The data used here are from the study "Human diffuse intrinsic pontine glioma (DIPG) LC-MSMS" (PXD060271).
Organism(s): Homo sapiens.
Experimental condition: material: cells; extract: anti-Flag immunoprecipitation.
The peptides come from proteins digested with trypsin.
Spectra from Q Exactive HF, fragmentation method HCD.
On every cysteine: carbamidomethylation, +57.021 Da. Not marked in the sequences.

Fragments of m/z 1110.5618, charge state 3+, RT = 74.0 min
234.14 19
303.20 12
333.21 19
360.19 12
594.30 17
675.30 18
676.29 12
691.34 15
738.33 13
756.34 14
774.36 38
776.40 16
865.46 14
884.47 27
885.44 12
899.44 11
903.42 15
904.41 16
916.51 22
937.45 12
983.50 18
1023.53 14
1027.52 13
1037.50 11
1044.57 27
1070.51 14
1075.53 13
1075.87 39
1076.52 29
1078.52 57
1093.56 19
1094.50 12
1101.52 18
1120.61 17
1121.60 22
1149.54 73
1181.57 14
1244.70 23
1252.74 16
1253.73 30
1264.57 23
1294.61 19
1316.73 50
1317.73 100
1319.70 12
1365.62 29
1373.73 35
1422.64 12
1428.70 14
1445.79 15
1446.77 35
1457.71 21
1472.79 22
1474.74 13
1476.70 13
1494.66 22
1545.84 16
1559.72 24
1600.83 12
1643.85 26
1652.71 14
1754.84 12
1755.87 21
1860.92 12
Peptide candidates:
* LVSSSNAM[Oxidation]ENASHQASVQVESLQEQLNVVSK, 90%
Calculated mass: 3328.6205 Da; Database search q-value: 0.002; Source protein: Thyroid receptor-interacting protein 11 (TRIP11, Q15643); Residues: 1620-1650; Protein's organism: Homo sapiens; Order taken from the database: L1-S5, N6-Q18, S21-L22, E24-V28, S30-K31
What each peak is:
| m/z | ion |
|---|---|
| 234.14 | y2 |
| 333.21 | y3 |
| 916.51 | y8 |
| 1044.57 | y9 |
| 1244.70 | y11 |
| 1373.73 | y12 |
| 1472.79 | y13 |
| 1428.70 | y26^2 |